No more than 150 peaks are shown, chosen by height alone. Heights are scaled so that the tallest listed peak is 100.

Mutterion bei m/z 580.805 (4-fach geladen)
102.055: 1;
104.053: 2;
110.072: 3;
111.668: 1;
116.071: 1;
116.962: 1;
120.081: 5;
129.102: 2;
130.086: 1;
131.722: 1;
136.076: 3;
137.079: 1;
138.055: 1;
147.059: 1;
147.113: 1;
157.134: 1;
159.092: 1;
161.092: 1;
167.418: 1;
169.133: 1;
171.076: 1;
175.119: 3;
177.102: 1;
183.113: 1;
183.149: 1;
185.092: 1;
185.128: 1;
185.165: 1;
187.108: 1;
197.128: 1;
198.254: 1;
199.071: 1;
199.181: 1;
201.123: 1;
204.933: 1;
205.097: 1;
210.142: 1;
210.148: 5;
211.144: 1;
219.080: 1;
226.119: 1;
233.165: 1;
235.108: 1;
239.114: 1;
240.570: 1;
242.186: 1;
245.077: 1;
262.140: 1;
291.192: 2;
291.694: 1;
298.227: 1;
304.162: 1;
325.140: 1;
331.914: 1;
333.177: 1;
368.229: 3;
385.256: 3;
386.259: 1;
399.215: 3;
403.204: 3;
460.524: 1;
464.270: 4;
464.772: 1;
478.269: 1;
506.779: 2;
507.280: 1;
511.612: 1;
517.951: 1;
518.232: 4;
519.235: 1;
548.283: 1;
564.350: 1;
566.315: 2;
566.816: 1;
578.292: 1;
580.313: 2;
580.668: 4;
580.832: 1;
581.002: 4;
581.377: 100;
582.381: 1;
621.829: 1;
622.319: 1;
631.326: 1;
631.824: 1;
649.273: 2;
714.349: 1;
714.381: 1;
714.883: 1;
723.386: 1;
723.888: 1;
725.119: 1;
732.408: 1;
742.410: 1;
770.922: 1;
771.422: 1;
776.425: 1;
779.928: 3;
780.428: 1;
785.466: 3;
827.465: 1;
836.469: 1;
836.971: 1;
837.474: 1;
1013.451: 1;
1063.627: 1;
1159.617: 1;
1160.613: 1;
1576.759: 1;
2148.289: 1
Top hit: EDILKGEIPEHIAIIMDGNGR
Reliability: 90%
Not ruled out: none found
Monoisotopic mass: 2319.1893 Da
Cleavages seen: 8 of 20
Protein's organism: Bacillus subtilis
Matched peaks: y(1) (175.12); y(4) (403.20); y(5) (518.23); y(6) (649.27); y(6)++ (325.14); b(2) (245.08); b(11)++ (631.33); b(13)++ (723.39); b(14)++ (779.93); b(15)++ (836.47); b(11)-H2O++ (622.32); b(13)-H2O++ (714.38); b(14)-H2O++ (770.92); b(15)-H2O++ (827.47); a(1) (102.06); PEHIA internal (548.28); imm. M (104.05); imm. H (110.07); y(5) isotope (519.24); b(11)++ isotope (631.82); b(13)-H2O++ isotope (714.88); b(13)++ isotope (723.89); b(14)-H2O++ isotope (771.42); b(14)++ isotope (780.43); b(15)++ isotope (836.97); b(15)++ 2nd isotope (837.47)

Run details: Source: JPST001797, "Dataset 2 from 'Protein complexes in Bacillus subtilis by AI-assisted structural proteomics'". Source species: Bacillus subtilis subsp. subtilis str. 168. Whole-cell crosslinking mass spectrometry maps protein-protein interactions in Bacillus subtilis. Cells were crosslinked in suspension with the cleavable crosslinker DSSO, lysed, and this dataset covers the cell debris (insoluble) proteome, digested, enriched and fractionated by strong cation exchange and peptide size exclusion chromatography. Interactions were used to validate AlphaFold-Multimer structural models. Experimental condition: strain: 168; material: cell debris (insoluble fraction); treatment: in-cell crosslinking with DSSO; fraction: SCX 09. Digest: trypsin. Acquisition instrument: Q Exactive HF.